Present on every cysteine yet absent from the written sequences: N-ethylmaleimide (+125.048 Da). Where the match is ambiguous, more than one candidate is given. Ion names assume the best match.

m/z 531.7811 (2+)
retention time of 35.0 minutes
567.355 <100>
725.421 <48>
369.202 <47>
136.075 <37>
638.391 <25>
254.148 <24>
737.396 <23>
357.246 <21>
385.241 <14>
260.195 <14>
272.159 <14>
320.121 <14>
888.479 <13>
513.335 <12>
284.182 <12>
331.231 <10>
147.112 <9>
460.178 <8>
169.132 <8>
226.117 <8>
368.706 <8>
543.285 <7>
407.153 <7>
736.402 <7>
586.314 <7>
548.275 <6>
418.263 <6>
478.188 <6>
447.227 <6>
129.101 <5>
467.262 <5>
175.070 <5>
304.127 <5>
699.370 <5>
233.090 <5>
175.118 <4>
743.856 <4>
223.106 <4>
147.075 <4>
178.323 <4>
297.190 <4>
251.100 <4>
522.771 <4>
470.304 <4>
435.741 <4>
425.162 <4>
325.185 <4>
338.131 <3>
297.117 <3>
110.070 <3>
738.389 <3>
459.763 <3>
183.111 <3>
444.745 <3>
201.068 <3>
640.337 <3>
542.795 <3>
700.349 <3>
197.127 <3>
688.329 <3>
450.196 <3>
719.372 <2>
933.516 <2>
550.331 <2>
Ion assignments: Imm-Y at 136.075 | a_2 at 147.075 | PV-CO internal at 169.132 | b_2 at 175.070 | y_1 at 175.118 | PV internal at 197.127 | SY-CO internal at 223.106 | SY-H2O internal at 233.090 | SY internal at 251.100 | y_5^2+ at 284.182 | b_3-H2O at 320.121 | b_3 at 338.131 | b_4-H2O at 407.153 | b_4 at 425.162 | y_8-H2O^2+ at 435.741 | y_8^2+ at 444.745 | y_4 at 470.304 | b_5-H2O at 478.188 | precursor-H2O^2+ at 522.771 | y_5-NH3 at 550.331 | y_5 at 567.355 | y_6 at 638.391 | y_7 at 725.421 | y_8 at 888.479
Assignment: SSYSAPPVVR
Confidence in the match: near certain, 99%
Chemical formula: C47H75N13O15 | Precursor mass error: -2.7 ppm | Explained intensity: 50% | Bonds covered: 6 of 9 | Stretches of unproven order: P7-V9

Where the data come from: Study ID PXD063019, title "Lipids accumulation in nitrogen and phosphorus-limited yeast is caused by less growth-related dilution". Organisms in this study: Yarrowia lipolytica and Rhodotorula toruloides. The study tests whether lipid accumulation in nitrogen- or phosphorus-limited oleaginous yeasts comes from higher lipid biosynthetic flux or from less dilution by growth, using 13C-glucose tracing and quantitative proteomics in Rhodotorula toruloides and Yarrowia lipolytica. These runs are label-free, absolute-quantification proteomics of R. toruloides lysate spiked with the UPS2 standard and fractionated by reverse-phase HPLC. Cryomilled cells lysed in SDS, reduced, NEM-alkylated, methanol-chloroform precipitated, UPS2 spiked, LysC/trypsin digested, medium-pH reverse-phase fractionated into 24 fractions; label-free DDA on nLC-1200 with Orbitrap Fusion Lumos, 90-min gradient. Experimental condition: strain: IFO0880; material: cells; method: label-free data-dependent acquisition, Orbitrap Fusion Lumos. Enzymatic digestion was performed using trypsin. Fragmentation by HCD.